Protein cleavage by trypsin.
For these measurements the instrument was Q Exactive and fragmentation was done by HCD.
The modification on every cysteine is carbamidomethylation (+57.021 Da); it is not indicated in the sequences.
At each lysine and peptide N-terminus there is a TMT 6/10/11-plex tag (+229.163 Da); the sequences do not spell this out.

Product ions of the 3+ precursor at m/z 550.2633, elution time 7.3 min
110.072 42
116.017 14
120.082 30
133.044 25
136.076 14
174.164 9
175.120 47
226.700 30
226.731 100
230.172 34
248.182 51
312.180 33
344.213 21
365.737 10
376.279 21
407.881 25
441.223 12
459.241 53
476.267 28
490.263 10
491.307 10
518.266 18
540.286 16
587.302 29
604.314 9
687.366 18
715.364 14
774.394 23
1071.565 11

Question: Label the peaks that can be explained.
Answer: 175.120 -> y1 +R, 312.180 -> y2 +H, 441.223 -> y3 +E, 540.286 -> y4 +V, 687.366 -> y5 +F, 774.394 -> y6 +S, 344.213 -> b1 +N, 459.241 -> b2 +D, 587.302 -> b3 +Q, 715.364 -> b4 +Q, 110.072 -> imm(H), 120.082 -> imm(F), 133.044 -> imm(C(cam)), 230.172 -> whole tag

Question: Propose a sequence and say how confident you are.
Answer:
- NDQQCSFVEHR, probability 90%

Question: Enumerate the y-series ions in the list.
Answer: y1, y2, y3, y4, y5 and y6.